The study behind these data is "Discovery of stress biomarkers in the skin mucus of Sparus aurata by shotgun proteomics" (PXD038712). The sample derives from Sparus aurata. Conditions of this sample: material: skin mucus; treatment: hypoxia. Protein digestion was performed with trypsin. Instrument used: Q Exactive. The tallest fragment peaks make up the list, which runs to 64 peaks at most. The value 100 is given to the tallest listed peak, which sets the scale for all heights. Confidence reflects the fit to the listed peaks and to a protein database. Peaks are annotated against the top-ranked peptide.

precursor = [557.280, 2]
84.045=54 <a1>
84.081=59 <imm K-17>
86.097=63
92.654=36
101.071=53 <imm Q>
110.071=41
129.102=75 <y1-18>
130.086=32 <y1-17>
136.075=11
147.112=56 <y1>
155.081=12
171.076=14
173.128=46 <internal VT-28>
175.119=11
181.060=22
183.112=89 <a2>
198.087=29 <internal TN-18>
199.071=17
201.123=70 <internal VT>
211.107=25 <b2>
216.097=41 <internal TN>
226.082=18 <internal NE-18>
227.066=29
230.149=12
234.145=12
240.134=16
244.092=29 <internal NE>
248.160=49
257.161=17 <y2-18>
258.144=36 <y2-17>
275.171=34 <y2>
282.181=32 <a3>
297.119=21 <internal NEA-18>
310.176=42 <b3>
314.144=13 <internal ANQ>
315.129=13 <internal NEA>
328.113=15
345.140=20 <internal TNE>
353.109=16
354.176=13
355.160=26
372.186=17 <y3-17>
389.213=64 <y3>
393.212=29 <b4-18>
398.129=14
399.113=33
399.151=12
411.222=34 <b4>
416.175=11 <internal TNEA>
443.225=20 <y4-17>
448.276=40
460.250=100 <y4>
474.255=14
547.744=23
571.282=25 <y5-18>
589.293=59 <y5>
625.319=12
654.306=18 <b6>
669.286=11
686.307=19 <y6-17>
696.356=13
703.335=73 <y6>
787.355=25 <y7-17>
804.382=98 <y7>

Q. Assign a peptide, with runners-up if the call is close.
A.
1) [Gln->pyro-Glu]-QVVTNEANQK, very high, 99%

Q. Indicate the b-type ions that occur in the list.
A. b2, b3, b4 and b6.

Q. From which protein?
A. Scinderin like a (scinla, A0A671V506), residues 123 to 132.